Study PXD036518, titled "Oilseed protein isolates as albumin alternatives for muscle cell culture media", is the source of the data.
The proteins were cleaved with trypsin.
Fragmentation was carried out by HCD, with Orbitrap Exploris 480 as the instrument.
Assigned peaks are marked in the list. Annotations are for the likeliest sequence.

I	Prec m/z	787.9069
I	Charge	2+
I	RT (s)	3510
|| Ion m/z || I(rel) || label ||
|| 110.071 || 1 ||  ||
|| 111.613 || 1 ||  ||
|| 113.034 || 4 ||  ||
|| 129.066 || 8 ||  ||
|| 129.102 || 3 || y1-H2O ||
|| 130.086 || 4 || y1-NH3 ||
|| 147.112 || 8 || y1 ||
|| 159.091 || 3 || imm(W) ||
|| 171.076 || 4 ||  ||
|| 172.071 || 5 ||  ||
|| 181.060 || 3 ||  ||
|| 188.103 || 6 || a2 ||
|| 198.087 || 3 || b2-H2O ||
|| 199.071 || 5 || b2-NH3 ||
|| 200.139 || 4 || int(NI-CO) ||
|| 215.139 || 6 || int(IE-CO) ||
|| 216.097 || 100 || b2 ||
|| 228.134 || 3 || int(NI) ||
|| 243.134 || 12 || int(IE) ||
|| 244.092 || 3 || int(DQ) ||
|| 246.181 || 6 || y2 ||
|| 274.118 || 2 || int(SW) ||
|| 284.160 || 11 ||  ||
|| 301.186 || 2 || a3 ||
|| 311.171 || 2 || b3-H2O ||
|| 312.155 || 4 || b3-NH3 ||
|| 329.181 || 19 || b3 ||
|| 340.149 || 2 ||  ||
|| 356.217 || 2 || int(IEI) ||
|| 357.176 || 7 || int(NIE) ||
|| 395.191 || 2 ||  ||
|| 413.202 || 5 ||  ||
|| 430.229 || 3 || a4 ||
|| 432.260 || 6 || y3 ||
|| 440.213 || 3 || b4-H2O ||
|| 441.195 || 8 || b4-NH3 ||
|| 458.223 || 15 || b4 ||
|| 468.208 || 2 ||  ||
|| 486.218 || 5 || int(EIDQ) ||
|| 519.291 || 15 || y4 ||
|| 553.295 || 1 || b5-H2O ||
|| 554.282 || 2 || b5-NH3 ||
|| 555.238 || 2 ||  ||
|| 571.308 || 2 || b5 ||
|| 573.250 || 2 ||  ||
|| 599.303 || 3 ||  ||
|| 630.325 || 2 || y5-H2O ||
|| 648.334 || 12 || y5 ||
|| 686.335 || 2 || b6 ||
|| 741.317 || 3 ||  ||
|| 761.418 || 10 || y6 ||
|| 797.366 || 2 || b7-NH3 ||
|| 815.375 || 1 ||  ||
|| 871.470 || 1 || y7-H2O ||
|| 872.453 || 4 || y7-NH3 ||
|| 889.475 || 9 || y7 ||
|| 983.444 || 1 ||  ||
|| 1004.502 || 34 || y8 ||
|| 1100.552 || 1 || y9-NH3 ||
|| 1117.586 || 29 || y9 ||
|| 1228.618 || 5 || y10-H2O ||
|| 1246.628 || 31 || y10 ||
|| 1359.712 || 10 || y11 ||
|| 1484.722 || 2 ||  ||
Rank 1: TNIEIDQIESWVK, probability 99%
Molecular formula: C70H111N17O24; Monoisotopic mass: 1573.7988 Da; Precursor neutral mass: 1573.799 Da; Stretches of unproven order: T1-N2